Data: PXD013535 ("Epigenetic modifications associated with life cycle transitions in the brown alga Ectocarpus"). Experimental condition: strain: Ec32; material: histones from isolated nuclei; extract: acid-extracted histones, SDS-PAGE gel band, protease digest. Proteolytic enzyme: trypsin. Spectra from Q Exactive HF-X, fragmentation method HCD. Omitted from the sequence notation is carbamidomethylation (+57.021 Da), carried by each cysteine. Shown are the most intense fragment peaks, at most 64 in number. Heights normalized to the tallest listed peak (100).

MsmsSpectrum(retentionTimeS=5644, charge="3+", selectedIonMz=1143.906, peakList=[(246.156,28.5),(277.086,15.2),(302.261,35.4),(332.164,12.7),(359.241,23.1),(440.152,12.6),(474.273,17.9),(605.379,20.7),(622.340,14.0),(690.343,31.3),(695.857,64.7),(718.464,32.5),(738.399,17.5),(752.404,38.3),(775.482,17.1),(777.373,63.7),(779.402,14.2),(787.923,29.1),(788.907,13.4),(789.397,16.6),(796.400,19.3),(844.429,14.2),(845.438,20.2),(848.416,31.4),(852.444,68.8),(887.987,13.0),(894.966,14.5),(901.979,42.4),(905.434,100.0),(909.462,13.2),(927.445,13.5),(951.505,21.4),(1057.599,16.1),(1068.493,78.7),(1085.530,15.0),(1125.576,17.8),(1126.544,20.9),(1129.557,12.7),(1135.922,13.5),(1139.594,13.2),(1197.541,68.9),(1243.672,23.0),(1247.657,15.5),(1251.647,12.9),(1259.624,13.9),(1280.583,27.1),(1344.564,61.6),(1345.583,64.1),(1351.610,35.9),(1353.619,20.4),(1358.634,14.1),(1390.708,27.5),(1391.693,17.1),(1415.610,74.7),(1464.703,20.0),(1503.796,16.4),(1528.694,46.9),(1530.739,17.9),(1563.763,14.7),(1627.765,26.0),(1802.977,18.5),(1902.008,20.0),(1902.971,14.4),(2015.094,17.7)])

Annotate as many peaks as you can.
246.156,y2
359.241,y3
474.273,y4
690.343,y6
777.373,y7
848.416,y8
905.434,y9
1068.493,y10
1197.541,y11
1344.564,y12
1415.610,y13
1528.694,y14
1627.765,y15
605.379,b6
718.464,b7
775.482,b8
1057.599,b11
1243.672,b13
622.340,b13++
1390.708,b14
695.857,b14++
1503.796,b15
752.404,b15++
787.923,b16++
852.444,b17++
901.979,b18++
1902.008,b19
951.505,b19++
2015.094,b20
1280.583,y12-CH4SO
1351.610,y13-CH4SO
1464.703,y14-CH4SO
1563.763,y15-CH4SO
779.402,b16-NH3++
277.086,internal EM[Oxidation]
332.164,internal M[Oxidation]IA
440.152,internal M[Oxidation]EY

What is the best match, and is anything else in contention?
ILGAHILGPNAGEM[Oxidation]IAEVVLAM[Oxidation]EYGASSEDIAR (99%)

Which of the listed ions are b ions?
b6, b7, b8, b11, b13, b14, b15, b16, b17, b18, b19 and b20.